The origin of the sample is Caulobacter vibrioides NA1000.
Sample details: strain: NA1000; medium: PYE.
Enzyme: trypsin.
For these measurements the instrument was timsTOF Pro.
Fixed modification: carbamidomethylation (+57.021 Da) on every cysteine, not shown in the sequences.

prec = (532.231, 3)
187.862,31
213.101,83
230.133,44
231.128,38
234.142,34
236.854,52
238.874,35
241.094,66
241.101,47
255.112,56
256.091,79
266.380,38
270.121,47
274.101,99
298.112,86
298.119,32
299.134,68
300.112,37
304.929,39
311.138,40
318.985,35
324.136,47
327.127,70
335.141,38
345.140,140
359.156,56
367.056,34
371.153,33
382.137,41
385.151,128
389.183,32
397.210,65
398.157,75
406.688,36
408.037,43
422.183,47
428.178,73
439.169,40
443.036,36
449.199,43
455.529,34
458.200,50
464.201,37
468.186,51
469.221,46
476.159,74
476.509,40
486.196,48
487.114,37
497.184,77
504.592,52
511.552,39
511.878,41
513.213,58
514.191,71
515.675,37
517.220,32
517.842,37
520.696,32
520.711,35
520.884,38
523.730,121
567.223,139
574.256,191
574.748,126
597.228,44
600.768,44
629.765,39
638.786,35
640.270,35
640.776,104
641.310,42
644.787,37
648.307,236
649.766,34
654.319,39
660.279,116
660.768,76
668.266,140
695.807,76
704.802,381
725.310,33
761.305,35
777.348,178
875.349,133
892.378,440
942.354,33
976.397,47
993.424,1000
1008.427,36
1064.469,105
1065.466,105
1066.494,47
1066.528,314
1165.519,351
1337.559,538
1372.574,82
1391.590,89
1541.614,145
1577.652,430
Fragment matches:
| m/z | ion |
|---|---|
| 234.142 | y2 |
| 397.210 | y3 |
| 648.307 | y5 |
| 777.348 | y6 |
| 389.183 | y6²⁺ |
| 892.378 | y7 |
| 993.424 | y8 |
| 1064.469 | y9 |
| 1165.519 | y10 |
| 640.776 | y11²⁺ |
| 1337.559 | y12 |
| 704.802 | y13²⁺ |
| 875.349 | y7-NH3 |
| 976.397 | y8-NH3 |
| 523.730 | y9-H2O²⁺ |
| 574.256 | y10-H2O²⁺ |
| 574.748 | y10-NH3²⁺ |
| 660.279 | y12-H2O²⁺ |
| 660.768 | y12-NH3²⁺ |
| 1391.590 | y13-NH3 |
| 695.807 | y13-H2O²⁺ |
| 513.213 | b5-H2O |
| 230.133 | a2 |
| 256.091 | GDT-H2O internal |
| 274.101 | GDT internal |
| 345.140 | AGDT internal |
| 1065.466 | y9 isotope |
Best hit: WAGDTATDENHYSK
ID confidence: confident
Modifications: none | Theoretical neutral mass: 1593.6696 Da | Matched intensity: 53% | Bond coverage: 11 of 13 | Neutral mass: 1593.671 Da